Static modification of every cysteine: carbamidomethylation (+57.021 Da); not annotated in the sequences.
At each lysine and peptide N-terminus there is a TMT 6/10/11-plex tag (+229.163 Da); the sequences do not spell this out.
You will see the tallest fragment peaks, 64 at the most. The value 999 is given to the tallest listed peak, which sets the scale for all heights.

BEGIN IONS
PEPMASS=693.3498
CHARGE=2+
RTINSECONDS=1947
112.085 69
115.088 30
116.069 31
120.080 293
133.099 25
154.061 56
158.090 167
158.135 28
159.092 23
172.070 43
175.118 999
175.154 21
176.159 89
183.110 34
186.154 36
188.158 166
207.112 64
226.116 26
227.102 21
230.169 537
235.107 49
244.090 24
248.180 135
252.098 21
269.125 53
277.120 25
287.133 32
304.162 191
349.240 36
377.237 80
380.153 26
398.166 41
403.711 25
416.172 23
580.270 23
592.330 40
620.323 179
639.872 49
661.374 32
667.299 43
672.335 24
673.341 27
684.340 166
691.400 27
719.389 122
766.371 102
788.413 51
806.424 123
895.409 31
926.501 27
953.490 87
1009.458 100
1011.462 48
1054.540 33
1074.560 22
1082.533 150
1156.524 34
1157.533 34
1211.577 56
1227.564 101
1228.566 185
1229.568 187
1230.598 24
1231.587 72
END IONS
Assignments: 175.118 (y1), 230.169 (intact tag), 120.080 (immonium F), 304.162 (y2), 620.323 (b3), 158.090 (y1-NH3), 684.340 (precursor-H2O²⁺), 1082.533 (b7), 806.424 (b5), 719.389 (b4), 766.371 (y6), 1009.458 (y8), 953.490 (b6), 377.237 (b1), 112.085 (immonium R-NH3), 207.112 (int SF-CO), 1211.577 (b8), 788.413 (b5-H2O), 235.107 (int SF), 667.299 (y5), 592.330 (a3), 349.240 (a1), 1054.540 (a7), 287.133 (y2-NH3), 895.409 (y7), 691.400 (a4), 277.120 (int FE), 244.090 (int NE), 159.092 (y1-NH3 13C), 580.270 (y4), 416.172 (y3-NH3)
Match: FNEVSFEER - very high
Modifications: only the fixed ones
Elemental formula: C59[13C]4H93N14[15N]O20
Theoretical neutral mass: 1384.6826 Da
Bond coverage: 8 of 8
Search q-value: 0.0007
Precursor neutral mass: 1384.685 Da

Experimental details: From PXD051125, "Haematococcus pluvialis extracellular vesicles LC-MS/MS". Sample details: organism: Haematococcus pluvialis; material: extracellular vesicles from culture medium; treatment: high light (350 µmol/m2/s) and sodium acetate (45 mM) stress; extract: exosome protein extraction kit, tryptic peptides; method: TMT labelling, HPLC fractionation, LC-MS/MS. The digest was prepared with trypsin.